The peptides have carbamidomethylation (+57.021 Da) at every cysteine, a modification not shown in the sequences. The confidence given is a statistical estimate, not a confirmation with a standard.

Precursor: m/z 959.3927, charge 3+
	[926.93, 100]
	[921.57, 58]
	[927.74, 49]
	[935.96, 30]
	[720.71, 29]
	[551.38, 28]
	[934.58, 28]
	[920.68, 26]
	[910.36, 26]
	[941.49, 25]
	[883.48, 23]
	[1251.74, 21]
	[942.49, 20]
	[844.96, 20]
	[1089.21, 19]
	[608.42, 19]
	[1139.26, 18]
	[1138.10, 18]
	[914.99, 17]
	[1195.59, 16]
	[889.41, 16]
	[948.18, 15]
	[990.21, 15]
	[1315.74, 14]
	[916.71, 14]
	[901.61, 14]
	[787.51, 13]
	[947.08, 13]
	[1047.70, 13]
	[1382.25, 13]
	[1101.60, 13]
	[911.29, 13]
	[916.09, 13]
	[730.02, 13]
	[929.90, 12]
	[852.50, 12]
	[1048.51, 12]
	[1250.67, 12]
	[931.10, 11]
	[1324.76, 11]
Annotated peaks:
ion	m/z
y7	889.41
y9 +PD	1101.60
y9 2+	551.38
y10 2+ +N	608.42
y12 2+ +NE	730.02
y13 2+ +D	787.51
y15 2+ +EE	916.71
y16 2+ +F	990.21
y17 2+ +D	1047.70
y18 2+ +T[+79.9663]	1138.10
y19 2+ +D	1195.59
y21 2+ +EE	1324.76
y21 3+	883.48
y22 2+ +D	1382.25
y22 3+	921.57
y18-H3PO4 2+	1089.21
parent-H3PO4 3+	926.93
Match: LDEEDT[+79.9663]DFEEDNENPDWVSELKK
Certainty: secure, 99%
Chemical formula: C119H175N28O53P | Monoisotopic mass: 2875.1597 Da | Mass error: -1.2 ppm | Share of listed intensity explained: 47% | Bond coverage: 12 of 22 | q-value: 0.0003 | Source protein: Serine/threonine-protein kinase Nek3 (Nek3, Q9R0A5) | Location: 472-494 | Organism: Mus musculus | Order not shown by the fragments: N12-E13, P15-D16, W17-K23

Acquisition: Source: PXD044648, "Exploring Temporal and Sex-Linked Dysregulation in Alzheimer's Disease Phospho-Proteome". The material is from Mus musculus. enzyme=trypsin. MS2 spectra: CID, acquired on LTQ Orbitrap Elite. Fragment m/z values are accurate only to about 0.5.